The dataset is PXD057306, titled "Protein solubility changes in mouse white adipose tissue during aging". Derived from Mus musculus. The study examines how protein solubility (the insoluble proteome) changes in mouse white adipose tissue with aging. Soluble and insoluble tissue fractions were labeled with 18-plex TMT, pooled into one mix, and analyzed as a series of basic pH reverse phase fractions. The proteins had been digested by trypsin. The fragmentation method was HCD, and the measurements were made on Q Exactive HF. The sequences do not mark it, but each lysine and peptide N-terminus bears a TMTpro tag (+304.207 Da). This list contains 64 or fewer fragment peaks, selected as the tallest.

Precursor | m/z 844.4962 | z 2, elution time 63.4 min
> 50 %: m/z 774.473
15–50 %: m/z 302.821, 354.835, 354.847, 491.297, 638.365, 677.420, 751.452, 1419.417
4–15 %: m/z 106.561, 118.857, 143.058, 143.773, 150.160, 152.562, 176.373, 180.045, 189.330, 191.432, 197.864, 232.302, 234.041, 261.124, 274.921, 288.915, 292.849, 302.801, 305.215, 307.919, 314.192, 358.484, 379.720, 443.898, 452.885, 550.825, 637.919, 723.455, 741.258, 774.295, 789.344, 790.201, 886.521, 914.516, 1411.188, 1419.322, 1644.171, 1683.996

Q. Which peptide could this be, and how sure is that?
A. {"WFLYPPEK": "99%"}

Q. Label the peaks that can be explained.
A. 774.473 y(4), 751.452 b(3), 638.365 b(2), 491.297 b(1), 677.420 y(3), 723.455 a(3), 914.516 b(4), 305.215 tag ion, 886.521 a(4)

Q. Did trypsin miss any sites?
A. It has none.

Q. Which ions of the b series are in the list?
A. b1, b2, b3 and b4.

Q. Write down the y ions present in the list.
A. y3 and y4.